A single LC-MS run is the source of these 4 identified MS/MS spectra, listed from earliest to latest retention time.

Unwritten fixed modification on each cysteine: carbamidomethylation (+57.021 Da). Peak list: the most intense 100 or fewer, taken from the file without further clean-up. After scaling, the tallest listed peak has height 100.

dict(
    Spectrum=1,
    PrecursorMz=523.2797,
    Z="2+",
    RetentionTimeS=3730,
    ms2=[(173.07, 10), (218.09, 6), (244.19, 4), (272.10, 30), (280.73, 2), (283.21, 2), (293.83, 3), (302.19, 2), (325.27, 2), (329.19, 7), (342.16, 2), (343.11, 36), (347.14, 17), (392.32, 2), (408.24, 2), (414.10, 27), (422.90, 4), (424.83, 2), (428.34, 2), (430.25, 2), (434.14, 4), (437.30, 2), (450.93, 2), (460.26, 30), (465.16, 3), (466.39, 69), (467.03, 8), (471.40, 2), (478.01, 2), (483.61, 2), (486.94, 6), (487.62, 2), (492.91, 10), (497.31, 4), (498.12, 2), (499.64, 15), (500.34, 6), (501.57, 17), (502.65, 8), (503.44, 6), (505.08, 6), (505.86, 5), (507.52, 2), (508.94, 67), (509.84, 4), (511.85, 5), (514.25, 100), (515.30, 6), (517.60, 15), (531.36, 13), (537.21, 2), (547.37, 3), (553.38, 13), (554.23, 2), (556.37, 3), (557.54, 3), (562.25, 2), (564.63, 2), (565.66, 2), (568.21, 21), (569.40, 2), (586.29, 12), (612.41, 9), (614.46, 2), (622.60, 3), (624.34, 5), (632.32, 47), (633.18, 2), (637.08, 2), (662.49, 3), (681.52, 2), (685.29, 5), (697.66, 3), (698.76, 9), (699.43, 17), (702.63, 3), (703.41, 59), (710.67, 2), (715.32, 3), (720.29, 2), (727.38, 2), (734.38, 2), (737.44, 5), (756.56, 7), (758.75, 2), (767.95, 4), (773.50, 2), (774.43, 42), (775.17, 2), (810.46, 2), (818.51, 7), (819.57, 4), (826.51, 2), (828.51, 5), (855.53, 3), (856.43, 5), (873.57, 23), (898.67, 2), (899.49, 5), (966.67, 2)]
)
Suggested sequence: [+43.0058]-EVAATAIEAK, good, 90%
PTMs: carbamylation on the N-terminus
Theoretical neutral mass: 1044.5451 Da
Precursor neutral mass: 1044.545 Da
Fragment ions:
- 514.25: p-H2O++
- 703.41: y7+
- 632.32: y6+
- 774.43: y8+
- 343.11: b3+
- 272.10: b2+
- 460.26: y4+
- 414.10: b4+
- 873.57: y9+
- 568.21: b6-H2O+
- 699.43: b7+
- 347.14: y3+
- 531.36: y5+
- 586.29: b6+
- 173.07: b1+
- 329.19: y3-H2O+
- 218.09: y2+
- 856.43: y9-NH3+
- 828.51: b8+
- 899.49: b9+
- 685.29: y7-H2O+
- 244.19: a2+
- 497.31: b5-H2O+
- 855.53: y9-H2O+
- 569.40: b6-H2O+ isotope
- 633.18: y6+ isotope

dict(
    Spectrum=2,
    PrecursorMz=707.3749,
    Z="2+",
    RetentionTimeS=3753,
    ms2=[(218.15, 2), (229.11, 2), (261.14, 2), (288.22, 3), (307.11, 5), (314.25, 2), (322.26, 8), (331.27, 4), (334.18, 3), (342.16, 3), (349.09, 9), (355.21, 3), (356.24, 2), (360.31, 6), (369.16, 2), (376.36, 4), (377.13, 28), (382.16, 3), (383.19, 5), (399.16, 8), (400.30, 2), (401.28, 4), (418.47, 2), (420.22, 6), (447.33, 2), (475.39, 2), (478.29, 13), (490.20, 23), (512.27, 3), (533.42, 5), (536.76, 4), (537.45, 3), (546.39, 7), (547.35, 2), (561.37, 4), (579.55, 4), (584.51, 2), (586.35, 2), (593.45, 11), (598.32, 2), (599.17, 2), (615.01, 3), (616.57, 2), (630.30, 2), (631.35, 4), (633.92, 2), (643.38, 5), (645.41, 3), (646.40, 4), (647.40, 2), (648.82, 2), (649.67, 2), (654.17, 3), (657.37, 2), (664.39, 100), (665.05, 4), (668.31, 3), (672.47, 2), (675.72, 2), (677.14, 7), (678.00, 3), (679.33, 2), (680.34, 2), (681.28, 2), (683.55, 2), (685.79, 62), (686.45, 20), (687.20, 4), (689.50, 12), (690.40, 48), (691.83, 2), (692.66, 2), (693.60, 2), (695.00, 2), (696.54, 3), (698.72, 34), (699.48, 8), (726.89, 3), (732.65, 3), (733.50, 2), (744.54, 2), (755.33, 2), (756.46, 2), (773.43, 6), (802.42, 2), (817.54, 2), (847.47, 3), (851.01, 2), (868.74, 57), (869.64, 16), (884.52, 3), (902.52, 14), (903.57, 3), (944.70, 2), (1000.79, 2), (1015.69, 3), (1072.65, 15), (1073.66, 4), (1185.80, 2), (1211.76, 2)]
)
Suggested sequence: [+43.0058]-GQIGIEQVADRGK, good, 85%; alternatively something unlisted, speculative, 15%
PTMs: carbamylation on the N-terminus
Theoretical neutral mass: 1412.7372 Da
Precursor neutral mass: 1412.735 Da
Fragment ions:
- 698.72: p-H2O++
- 1072.65: y10+
- 902.52: y8+
- 593.45: y11++
- 399.16: b4+
- 546.39: y5+
- 360.31: y3+
- 773.43: y7+
- 1073.66: y10+ isotope
- 903.57: y8+ isotope
- 512.27: b5+
- 645.41: y6+
- 382.16: b4-NH3+
- 884.52: y8-H2O+
- 1015.69: y9+
- 342.16: b3+
- 314.25: a3+
- 229.11: b2+
- 547.35: y5+ isotope
- 400.30: b4+ isotope

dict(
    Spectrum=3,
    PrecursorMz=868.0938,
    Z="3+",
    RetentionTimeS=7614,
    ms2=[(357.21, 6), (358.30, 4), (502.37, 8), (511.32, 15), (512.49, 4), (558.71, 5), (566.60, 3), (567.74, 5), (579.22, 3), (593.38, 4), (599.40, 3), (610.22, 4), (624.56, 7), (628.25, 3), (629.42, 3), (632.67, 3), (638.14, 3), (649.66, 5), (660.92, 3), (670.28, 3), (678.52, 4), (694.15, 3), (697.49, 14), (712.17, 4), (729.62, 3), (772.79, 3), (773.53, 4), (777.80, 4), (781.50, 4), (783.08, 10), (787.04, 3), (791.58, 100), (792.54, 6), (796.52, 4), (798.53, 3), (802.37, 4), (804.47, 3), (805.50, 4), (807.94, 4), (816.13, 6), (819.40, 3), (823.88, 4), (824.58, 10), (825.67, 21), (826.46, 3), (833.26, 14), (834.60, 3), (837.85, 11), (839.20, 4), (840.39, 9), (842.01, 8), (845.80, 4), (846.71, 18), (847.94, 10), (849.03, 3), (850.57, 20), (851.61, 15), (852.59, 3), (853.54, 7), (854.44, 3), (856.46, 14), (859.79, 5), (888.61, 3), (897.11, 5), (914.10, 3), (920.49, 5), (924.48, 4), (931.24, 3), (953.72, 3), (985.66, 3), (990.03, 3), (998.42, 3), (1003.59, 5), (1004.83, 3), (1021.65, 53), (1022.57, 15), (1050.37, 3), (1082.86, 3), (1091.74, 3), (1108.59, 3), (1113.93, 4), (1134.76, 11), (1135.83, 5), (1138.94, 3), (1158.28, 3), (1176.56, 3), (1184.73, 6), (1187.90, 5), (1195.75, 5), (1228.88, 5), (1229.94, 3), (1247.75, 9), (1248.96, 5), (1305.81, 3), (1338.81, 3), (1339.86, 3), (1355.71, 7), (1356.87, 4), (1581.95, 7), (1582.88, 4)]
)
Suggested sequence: [+43.0058]-RLEDAYETLLGNYPAGVSSTSTSK, good, 85%; alternatively something unlisted, speculative, 15%
PTMs: carbamylation on the N-terminus
Theoretical neutral mass: 2601.2558 Da
Precursor neutral mass: 2601.260 Da
Fragment ions:
- 1021.65: y11+
- 1022.57: y11+ isotope
- 511.32: b8++ or y11++
- 697.49: y7+
- 833.26: y17-H2O++
- 1134.76: b9+ or b21++
- 840.39: b14++
- 1247.75: b10+
- 842.01: y17++
- 1355.71: y14+
- 853.54: y9+
- 1184.73: y12+
- 920.49: b7+
- 678.52: y14++
- 1356.87: y14+ isotope
- 796.52: y8+
- 773.53: b6-H2O+
- 854.44: y9+ isotope
- 953.72: b17++

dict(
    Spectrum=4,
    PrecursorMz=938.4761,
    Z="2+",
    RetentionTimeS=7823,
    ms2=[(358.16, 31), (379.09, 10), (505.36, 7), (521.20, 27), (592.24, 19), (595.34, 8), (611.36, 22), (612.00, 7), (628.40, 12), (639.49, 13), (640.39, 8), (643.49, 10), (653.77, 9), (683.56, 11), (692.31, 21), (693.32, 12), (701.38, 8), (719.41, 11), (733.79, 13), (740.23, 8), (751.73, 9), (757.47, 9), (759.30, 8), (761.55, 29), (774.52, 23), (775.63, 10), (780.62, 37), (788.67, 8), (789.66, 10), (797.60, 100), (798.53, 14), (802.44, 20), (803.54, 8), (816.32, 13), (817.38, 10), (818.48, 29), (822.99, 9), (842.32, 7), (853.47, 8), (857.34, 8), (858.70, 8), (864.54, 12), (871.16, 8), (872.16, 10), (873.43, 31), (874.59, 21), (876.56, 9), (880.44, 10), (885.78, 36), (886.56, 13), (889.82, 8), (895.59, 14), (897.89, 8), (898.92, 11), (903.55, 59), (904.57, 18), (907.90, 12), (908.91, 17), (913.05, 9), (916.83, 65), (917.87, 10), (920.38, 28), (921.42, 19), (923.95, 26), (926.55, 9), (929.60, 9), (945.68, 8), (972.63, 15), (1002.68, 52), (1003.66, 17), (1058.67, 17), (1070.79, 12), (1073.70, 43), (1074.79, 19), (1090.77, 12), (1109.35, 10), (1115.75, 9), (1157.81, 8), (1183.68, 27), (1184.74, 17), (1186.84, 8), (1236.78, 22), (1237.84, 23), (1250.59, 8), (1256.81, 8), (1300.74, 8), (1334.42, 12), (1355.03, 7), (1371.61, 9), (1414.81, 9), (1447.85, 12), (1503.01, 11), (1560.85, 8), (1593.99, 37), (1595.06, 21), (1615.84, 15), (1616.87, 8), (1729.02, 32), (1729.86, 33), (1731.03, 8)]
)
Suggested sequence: [+43.0058]-VSSECLVIALNAAQETK, good, 90%
PTMs: carbamylation on the N-terminus
Theoretical neutral mass: 1874.9408 Da
Precursor neutral mass: 1874.938 Da
Fragment ions:
- 1002.68: b9+
- 780.62: y14++
- 761.55: y7+
- 818.48: b7+
- 1003.66: b9+ isotope
- 1058.67: y10+
- 719.41: b6+
- 1371.61: b13+
- 1115.75: b10+
- 929.60: p-H2O++
- 945.68: y9+
- 1157.81: y11+
- 1300.74: b12+
- 701.38: b6-H2O+
- 858.70: y16-H2O++
- 505.36: y4+

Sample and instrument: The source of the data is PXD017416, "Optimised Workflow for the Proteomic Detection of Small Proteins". Origin (species): Bacillus subtilis subsp. subtilis str. 168. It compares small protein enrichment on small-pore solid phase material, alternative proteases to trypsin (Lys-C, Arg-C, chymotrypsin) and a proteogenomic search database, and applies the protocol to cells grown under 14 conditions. Experimental condition: strain: 168 trp+; material: cells; extract: Lys-C digest; method: LTQ Orbitrap Elite, CID. Digested with trypsin. Fragmentation: CID. Expect fragment mass errors of up to 0.5 m/z.